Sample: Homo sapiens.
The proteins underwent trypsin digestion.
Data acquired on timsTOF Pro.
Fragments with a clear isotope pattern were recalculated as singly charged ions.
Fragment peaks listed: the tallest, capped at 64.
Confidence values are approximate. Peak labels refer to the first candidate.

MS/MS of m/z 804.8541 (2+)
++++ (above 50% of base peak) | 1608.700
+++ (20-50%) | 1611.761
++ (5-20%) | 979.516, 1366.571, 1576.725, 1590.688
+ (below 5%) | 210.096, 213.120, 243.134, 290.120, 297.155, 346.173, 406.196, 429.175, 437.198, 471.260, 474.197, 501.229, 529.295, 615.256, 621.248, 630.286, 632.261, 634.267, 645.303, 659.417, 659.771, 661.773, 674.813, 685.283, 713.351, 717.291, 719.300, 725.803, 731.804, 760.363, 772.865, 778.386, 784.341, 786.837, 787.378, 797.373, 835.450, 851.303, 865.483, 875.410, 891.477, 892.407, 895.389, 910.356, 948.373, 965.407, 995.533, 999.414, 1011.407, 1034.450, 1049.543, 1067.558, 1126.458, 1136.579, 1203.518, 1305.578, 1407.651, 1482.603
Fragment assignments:
| m/z | ion |
|---|---|
| 717.291 | y6 |
| 965.407 | y8 |
| 1203.518 | y10 |
| 1366.571 | y11 |
| 243.134 | b2 |
| 406.196 | b3 |
| 892.407 | b7 |
| 731.804 | b12²⁺ |
| 948.373 | y8-NH3 |
| 474.197 | y8-H2O²⁺ |
| 1034.450 | b8-H2O |
| 1608.700 | parent |
Candidate: EIYTHFTC[Carbamidomethyl]ATDTK with a sodium ion in place of a proton (+21.982 Da) (unlocalised)
Match probability: 0.30
Not ruled out: -
Neutral mass: 1607.694 Da